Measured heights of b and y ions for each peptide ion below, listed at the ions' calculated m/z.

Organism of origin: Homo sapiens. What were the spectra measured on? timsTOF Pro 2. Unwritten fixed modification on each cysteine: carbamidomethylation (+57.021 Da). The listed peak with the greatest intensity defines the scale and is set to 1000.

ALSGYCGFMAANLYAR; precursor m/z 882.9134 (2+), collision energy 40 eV
1. [522.303, 1000] (y4)
2. [409.219, 715] (y3)
3. [492.245, 695] (b5)
4. [636.346, 655] (y5)
5. [1243.523, 570] (b12)
6. [1113.551, 565] (y10)
7. [856.366, 530] (b8)
8. [987.406, 530] (b9)
9. [1058.443, 455] (b10)
10. [778.421, 450] (y7)
11. [329.182, 425] (b4)
12. [909.461, 410] (y8)
13. [707.383, 325] (y6)
14. [709.297, 315] (b7)
15. [652.276, 200] (b6)
16. [1273.582, 180] (y11)
17. [1493.666, 125] (y13)
18. [1519.671, 100] (b14)

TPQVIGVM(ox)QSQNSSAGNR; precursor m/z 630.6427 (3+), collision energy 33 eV
1. [695.409, 1000] (b7)
2. [346.183, 727] (y3)
3. [598.260, 673] (y11^2+)
4. [426.235, 638] (b4)
5. [591.284, 501] (y6)
6. [504.252, 473] (y5)
7. [705.327, 457] (y7)
8. [970.503, 422] (b9)
9. [846.410, 419] (y16^2+)
10. [539.319, 416] (b5)
11. [1057.535, 403] (b10)
12. [596.340, 371] (b6)
13. [417.220, 330] (y4)
14. [327.166, 308] (b3)
15. [460.713, 295] (y9^2+)
16. [842.444, 295] (b8)
17. [920.418, 279] (y9)
18. [833.386, 225] (y8)
19. [417.197, 216] (y8^2+)

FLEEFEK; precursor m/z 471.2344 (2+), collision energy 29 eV
1. [681.309, 1000] (y5)
2. [794.393, 457] (y6)
3. [261.160, 364] (b2)
4. [552.266, 358] (y4)
5. [390.202, 267] (b3)
6. [666.313, 251] (b5)
7. [423.224, 203] (y3)
8. [276.155, 179] (y2)
9. [519.245, 169] (b4)

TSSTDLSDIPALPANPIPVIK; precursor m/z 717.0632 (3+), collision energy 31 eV
1. [1061.672, 1000] (y10)
2. [780.498, 993] (y7)
3. [1201.595, 980] (b12)
4. [615.384, 967] (y12^2+)
5. [605.278, 827] (b6)
6. [1088.511, 780] (b11)
7. [666.455, 493] (y6)
8. [920.421, 473] (b9)
9. [1017.474, 347] (b10)
10. [948.588, 247] (y9)

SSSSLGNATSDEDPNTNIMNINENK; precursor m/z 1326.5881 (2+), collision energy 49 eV
1. [390.198, 1000] (y3)
2. [504.241, 845] (y4)
3. [617.325, 836] (y5)
4. [731.368, 750] (y6)
5. [805.369, 595] (b9)
6. [862.409, 595] (y7)

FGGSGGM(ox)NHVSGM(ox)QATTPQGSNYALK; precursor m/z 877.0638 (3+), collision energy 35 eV
1. [725.796, 1000] (b15^2+)
2. [626.248, 924] (b13^2+)
3. [1213.047, 862] (y24^2+)
4. [1078.553, 824] (y10)
5. [1250.638, 814] (y12)
6. [489.256, 748] (y9^2+)
7. [690.277, 724] (b14^2+)
8. [776.319, 676] (b16^2+)
9. [331.234, 614] (y3)
10. [977.505, 571] (y9)
11. [826.843, 514] (b17^2+)
12. [1179.600, 414] (y11)
13. [752.394, 367] (y7)
14. [763.369, 367] (y14^2+)
15. [1378.696, 338] (y13)
16. [875.370, 295] (b18^2+)
17. [880.452, 190] (y8)

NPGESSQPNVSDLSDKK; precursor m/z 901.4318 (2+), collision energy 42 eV
1. [1325.597, 1000] (b13)
2. [700.290, 983] (b7)
3. [1404.697, 802] (y13)
4. [398.167, 777] (b4)
5. [705.378, 760] (y6)
6. [590.351, 298] (y5)